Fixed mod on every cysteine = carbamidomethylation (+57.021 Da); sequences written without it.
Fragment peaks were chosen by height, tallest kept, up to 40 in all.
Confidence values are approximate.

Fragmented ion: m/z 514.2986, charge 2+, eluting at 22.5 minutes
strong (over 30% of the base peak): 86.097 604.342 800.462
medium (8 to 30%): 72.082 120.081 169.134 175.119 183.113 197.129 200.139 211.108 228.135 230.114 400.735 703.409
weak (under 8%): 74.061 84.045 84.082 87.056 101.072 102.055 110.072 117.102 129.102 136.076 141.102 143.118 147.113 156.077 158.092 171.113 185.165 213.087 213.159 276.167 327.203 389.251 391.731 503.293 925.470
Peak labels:
- 175.119: y(1)
- 276.167: y(2)
- 389.251: y(3)
- 503.293: y(4)
- 604.342: y(5)
- 703.409: y(6)
- 800.462: y(7)
- 400.735: y(7)(2+)
- 228.135: b(2)
- 158.092: y(1)-NH3
- 391.731: y(7)-H2O(2+)
- 211.108: b(2)-NH3
- 200.139: a(2)
- 169.134: int. PV-CO
- 197.129: int. PV
- 72.082: imm. V
- 74.061: imm. T
- 86.097: imm. L/I
- 87.056: imm. N
Rank 1: INPVTNITR (99%)
Modified residues: none; Theoretical neutral mass: 1026.5822 Da; Error: +0.4 ppm; Intensity explained: 76%; Cleavages seen: 7 of 8; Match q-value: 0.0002; Protein: Penicillin-binding protein 1A (MXAN_5181, Q1D1Y9); Protein positions: 197-205; Precursor neutral mass: 1026.583 Da

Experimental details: Material from Myxococcus xanthus DK 1622 was analysed. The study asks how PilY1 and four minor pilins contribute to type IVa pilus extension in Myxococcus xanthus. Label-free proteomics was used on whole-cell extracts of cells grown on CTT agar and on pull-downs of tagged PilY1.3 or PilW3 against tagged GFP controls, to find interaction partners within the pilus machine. Experimental condition: strain: DK1622 derivative. Enzyme: trypsin. Spectra were acquired on Q Exactive.